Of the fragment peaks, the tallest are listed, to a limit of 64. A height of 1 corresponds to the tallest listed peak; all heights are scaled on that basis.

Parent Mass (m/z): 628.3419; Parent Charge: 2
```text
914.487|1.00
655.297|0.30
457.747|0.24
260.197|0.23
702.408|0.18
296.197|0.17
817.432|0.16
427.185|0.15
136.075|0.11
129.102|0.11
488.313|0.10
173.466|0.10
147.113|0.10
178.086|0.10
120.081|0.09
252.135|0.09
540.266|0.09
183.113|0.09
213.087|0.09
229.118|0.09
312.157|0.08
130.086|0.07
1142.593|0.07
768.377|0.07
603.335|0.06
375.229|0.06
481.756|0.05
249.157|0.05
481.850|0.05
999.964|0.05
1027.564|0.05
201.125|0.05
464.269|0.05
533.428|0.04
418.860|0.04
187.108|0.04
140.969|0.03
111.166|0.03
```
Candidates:
- IS(+27.99)IPDVDLDLK, 65%
- (+27.99)-ISIPDVDLDLK, 20%
Same sequence; the site is what is uncertain.
Species: Homo sapiens
Neutral mass: 1254.669 Da
Fragment ions (first sequence): 914.487 [y8], 655.297 [internal PDVDLD], 457.747 [y8 2+], 260.197 [y2], 702.408 [y6], 817.432 [y7], 427.185 [internal PDVD], 129.102 [y1-H2O], 488.313 [y4], 147.113 [y1], 540.266 [internal PDVDL], 213.087 [internal PD], 229.118 [b2], 312.157 [internal PDV], 130.086 [y1-NH3], 1142.593 [y10], 768.377 [b7], 603.335 [y5], 375.229 [y3], 1027.564 [y9], 201.125 [a2]

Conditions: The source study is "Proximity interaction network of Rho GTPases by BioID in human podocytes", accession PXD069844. organism=Homo sapiens. Recorded for this sample: material: immortalized podocytes, streptavidin pulldown. The sample was digested using trypsin. Data acquired on Orbitrap Fusion.